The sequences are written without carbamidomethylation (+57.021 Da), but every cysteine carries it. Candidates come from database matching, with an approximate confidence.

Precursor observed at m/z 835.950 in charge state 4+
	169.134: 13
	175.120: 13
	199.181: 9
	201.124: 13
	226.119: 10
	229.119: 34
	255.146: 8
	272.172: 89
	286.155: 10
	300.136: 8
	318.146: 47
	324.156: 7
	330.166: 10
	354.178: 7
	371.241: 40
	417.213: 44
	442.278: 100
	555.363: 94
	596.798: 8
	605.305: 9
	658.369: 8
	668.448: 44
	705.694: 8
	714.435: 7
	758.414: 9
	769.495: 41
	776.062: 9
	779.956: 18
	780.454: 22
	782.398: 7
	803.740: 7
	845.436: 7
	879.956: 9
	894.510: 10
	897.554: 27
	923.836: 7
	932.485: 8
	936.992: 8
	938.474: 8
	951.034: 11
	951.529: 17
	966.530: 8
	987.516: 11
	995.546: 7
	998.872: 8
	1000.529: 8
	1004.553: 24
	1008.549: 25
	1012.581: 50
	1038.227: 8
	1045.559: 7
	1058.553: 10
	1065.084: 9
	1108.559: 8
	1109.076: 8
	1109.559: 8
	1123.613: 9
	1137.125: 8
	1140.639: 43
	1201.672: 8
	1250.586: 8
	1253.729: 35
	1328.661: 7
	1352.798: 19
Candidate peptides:
1) IDTPQQGSIQDINHRVWVLQDQTLIAVPR 0.99
Modified residues: none
Calculated monoisotopic mass: 3339.7688 Da
Explained intensity: 63%
Backbone bonds with an ion: 15 of 28
Protein's organism: Homo sapiens
Neutral mass: 3339.771 Da
Order not shown by the fragments: I1-D2, P4-Q10, D11-W17
Marked peaks:
m/z 175.120: y1
m/z 272.172: y2
m/z 371.241: y3
m/z 442.278: y4
m/z 555.363: y5
m/z 668.448: y6
m/z 769.495: y7
m/z 897.554: y8
m/z 1012.581: y9
m/z 1140.639: y10
m/z 1253.729: y11
m/z 1352.798: y12
m/z 1137.125: y19^2
m/z 1004.553: y26^3
m/z 1038.227: y27^3
m/z 229.119: b2
m/z 330.166: b3
m/z 255.146: y2-NH3
m/z 995.546: y9-NH3
m/z 1123.613: y10-NH3
m/z 1328.661: b23-NH3^2
m/z 201.124: a2
m/z 226.119: internal PQ
m/z 286.155: internal VW
m/z 354.178: internal PQQ

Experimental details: The material is from Homo sapiens. Digestion enzyme: trypsin. Fragmentation technique: HCD.